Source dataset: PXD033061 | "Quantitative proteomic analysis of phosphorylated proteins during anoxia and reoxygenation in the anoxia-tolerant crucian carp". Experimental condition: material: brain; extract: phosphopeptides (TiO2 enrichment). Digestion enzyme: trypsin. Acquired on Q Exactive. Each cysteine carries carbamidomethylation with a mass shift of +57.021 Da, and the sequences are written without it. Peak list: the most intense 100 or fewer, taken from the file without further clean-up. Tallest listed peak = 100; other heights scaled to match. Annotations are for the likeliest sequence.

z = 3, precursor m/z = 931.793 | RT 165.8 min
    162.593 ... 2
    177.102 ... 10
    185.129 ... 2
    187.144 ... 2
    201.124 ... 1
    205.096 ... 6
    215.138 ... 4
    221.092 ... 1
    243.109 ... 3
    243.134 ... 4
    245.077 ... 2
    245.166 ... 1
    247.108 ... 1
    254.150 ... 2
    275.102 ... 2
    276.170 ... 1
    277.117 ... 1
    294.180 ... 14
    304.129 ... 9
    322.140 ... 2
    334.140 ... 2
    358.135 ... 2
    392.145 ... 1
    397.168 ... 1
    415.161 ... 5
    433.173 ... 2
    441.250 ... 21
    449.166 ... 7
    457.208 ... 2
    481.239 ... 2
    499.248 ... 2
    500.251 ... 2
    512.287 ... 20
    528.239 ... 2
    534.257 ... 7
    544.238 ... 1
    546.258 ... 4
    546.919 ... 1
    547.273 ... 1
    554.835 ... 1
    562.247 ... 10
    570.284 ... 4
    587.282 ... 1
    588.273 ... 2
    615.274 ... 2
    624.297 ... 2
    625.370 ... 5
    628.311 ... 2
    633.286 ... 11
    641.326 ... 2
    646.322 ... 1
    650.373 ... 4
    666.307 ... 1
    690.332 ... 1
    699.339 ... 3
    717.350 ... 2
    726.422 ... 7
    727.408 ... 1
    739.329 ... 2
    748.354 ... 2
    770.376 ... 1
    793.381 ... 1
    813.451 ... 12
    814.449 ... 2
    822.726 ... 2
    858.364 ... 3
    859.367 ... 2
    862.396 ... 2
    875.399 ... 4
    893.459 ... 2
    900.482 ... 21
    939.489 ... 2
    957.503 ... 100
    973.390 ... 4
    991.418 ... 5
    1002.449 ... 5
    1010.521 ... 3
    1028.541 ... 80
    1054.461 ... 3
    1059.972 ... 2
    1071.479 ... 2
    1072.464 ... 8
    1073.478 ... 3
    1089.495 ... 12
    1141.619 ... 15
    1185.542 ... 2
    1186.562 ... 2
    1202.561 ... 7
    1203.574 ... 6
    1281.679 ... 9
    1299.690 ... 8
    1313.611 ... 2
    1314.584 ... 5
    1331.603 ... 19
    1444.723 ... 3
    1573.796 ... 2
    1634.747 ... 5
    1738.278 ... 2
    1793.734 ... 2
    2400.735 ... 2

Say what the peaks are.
{"294.180": "y2 +FK", "441.250": "y3 +F", "512.287": "y4 +A", "625.370": "y5 +L", "726.422": "y6 +T", "813.451": "y7 +S", "900.482": "y8 +S", "957.503": "y9 +G", "1028.541": "y10 +A", "1141.619": "y11 +L", "1299.690": "y13 +GT", "205.096": "b2 +GF", "334.140": "b3 +E", "449.166": "b4 +D", "562.247": "b5 +L", "633.286": "b6 +A", "875.399": "b8 +NQ", "1089.495": "b10 +DV", "1202.561": "b11 +I", "1331.603": "b12 +E", "276.170": "y2-H2O", "939.489": "y9-H2O", "1010.521": "y10-H2O", "1281.679": "y13-H2O", "1573.796": "y15-H2O", "544.238": "b5-H2O", "615.274": "b6-H2O", "858.364": "b8-NH3", "973.390": "b9-NH3", "1071.479": "b10-H2O", "1072.464": "b10-NH3", "1185.542": "b11-NH3", "1313.611": "b12-H2O", "1314.584": "b12-NH3", "1634.747": "b15-H2O", "177.102": "a2", "534.257": "a5", "185.129": "int(LA)", "187.144": "int(TL-CO)", "215.138": "int(TL)", "221.092": "int(YG)", "243.109": "int(NQ)", "243.134": "int(IE)", "245.077": "int(ED)", "277.117": "int(FE)", "304.129": "int(YGT-H2O)", "322.140": "int(YGT)", "358.135": "int(NQD)", "392.145": "int(FED)", "814.449": "y7 iso1", "859.367": "b8-NH3 iso1", "1203.574": "b11 iso1"}

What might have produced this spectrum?
GFEDLANQDVIEYGTLAGSSTLAFFK, probability 99%

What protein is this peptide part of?
Glutamate receptor (grik6, A0A6P6QGU8, Carassius auratus), residues 252 to 277; it is shared, with other genes numbering 2.

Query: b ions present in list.
b2, b3, b4, b5, b6, b8, b10, b11 and b12.